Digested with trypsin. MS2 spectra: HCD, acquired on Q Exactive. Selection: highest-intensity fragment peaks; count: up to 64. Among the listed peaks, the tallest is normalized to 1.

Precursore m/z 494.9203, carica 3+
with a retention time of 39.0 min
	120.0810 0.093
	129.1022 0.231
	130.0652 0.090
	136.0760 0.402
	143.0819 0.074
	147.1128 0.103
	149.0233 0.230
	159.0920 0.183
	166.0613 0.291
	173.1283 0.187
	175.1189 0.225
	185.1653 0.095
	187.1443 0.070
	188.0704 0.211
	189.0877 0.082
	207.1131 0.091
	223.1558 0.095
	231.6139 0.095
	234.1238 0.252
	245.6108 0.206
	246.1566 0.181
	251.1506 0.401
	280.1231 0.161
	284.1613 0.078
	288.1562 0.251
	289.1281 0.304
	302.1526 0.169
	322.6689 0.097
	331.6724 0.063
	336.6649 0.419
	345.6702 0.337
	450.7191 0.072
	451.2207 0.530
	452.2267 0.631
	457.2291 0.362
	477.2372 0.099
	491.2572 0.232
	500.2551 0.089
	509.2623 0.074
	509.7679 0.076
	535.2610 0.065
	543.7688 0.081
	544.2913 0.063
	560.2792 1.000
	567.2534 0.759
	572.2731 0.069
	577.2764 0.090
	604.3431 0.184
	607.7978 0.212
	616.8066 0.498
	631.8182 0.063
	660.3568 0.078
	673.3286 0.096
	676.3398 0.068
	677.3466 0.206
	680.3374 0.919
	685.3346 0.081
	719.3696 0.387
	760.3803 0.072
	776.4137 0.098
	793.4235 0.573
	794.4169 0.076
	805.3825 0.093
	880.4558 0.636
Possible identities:
#1 IHGASHSLLDYNR - almost certain
Modifications: none | Calculated mass: 1481.7375 Da | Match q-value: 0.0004 | Neutral mass: 1481.739 Da | Order taken from the database: G3-S5, Y11-N12
Marked peaks:
y5 680.3374
y4 567.2534
y7 880.4558
y3 452.2267
y6 793.4235
y11^2 616.8066
b7-H2O^2 336.6649
Y immonium 136.0760
b2 251.1506
y12^3 457.2291
b7^2 345.6702
y1 175.1189
y11-H2O^2 607.7978
b6^2 302.1526
a2 223.1558
y8-H2O^2 500.2551
y12^2 685.3346
y9-H2O^2 543.7688
y8^2 iso1 509.7679
y8^2 509.2623